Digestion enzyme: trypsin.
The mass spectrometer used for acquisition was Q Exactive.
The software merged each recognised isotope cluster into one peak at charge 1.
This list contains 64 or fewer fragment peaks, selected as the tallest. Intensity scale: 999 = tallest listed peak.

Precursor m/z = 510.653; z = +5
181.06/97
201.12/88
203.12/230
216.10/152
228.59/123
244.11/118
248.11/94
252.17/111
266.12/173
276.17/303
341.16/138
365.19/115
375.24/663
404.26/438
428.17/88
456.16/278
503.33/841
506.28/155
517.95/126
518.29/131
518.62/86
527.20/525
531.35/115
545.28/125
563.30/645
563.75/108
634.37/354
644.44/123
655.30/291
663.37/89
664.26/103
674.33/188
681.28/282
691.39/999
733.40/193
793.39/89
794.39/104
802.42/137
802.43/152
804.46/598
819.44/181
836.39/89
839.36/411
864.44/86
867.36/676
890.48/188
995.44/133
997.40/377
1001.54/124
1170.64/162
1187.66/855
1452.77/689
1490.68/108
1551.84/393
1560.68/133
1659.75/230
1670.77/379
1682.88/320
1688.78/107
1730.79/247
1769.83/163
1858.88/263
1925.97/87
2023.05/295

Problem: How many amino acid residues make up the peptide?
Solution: 24 residues long.

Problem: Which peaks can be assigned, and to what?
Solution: 404.26 y3 +TRK, 503.33 y4 +V, 252.17 y4^2+, 634.37 y5 +M, 691.39 y6 +G, 819.44 y7 +Q, 890.48 y8 +A, 1187.66 y11 +PTV, 1452.77 y14 +GAH, 1551.84 y15 +V, 517.95 y15^3+, 1682.88 y16 +M, 1925.97 y18 +GW, 2023.05 y19 +P, 456.16 b4, 228.59 b4^2+, 527.20 b5 +A, 681.28 b7 +PG, 867.36 b8 +W, 1560.68 b15, 1659.75 b16 +V, 1730.79 b17 +A, 802.43 y7-17, 428.17 a4, 839.36 a8, 201.12 int. TV, 244.11 int. GW, 266.12 int. GAH, 341.16 int. PGW, 365.19 int. VGAH, 518.29 y15^3+ M+1

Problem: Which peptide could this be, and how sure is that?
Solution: C[Carbamidomethyl]GTHAPGWMVGAHPTVAQGMVTRK (0.99)

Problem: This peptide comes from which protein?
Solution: UMOD/GP2/OIT3-like D8C domain-containing protein (NEMVEDRAFT_v1g239786, A7RPI5), residues 101 to 124; number of other genes with the same peptide: 2.